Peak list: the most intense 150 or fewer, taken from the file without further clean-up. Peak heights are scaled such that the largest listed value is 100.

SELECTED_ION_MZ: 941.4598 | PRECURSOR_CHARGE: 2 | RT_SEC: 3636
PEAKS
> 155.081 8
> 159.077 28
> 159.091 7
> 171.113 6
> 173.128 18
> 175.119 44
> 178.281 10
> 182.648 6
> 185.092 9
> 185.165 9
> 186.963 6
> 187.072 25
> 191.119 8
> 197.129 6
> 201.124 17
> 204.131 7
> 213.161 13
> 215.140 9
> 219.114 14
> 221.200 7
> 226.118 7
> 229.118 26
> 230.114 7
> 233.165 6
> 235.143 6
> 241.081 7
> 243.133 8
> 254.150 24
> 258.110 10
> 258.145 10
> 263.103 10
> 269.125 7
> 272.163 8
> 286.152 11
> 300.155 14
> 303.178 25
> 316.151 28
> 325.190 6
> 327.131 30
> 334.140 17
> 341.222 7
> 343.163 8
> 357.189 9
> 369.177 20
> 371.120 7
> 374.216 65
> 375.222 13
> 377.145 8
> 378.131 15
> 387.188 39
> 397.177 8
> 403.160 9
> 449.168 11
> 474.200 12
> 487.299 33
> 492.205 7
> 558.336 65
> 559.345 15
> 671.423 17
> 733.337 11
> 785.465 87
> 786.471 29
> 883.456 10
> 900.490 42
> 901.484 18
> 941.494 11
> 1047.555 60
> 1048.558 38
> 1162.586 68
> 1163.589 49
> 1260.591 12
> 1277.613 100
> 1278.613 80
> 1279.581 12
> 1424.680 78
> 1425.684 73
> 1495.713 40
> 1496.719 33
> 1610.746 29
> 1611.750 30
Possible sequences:
  ASIDAFDN[Deamidated]FDNIALAQR (high)
Calculated monoisotopic mass: 1880.8905 Da | Explained intensity: 82% | Bonds covered: 15 of 16 | Observed mass: 1880.905 Da | Stretches of unproven order: A1-S2
Peaks accounted for:
175.119: y1
303.178: y2
374.216: y3
487.299: y4
558.336: y5
671.423: y6
785.465: y7
900.490: y8
1047.555: y9
1162.586: y10
1277.613: y11
1424.680: y12
1495.713: y13
1610.746: y14
159.077: b2
272.163: b3
387.188: b4
286.152: y2-17
357.189: y3-17
883.456: y8-17
1260.591: y11-17
254.150: b3-18
369.177: b4-18
173.128: int. SI-28
187.072: int. DA
191.119: int. AF-28
201.124: int. SI
219.114: int. AF
229.118: int. ID
263.103: int. FD
300.155: int. IDA
316.151: int. SID
334.140: int. DAF
343.163: int. DNI
377.145: int. FDN
378.131: int. FDN[Deamidated]
449.168: int. DAFD
375.222: y3 isotope
786.471: y7 isotope
1048.558: y9 isotope
1163.589: y10 isotope
1278.613: y11 isotope
1425.684: y12 isotope
1496.719: y13 isotope
1611.750: y14 isotope

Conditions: Experimental condition: organism: Pseudodiploria clivosa; material: coral nubbin (tissue with skeleton). enzyme=trypsin. The instrument used was Orbitrap Fusion Lumos.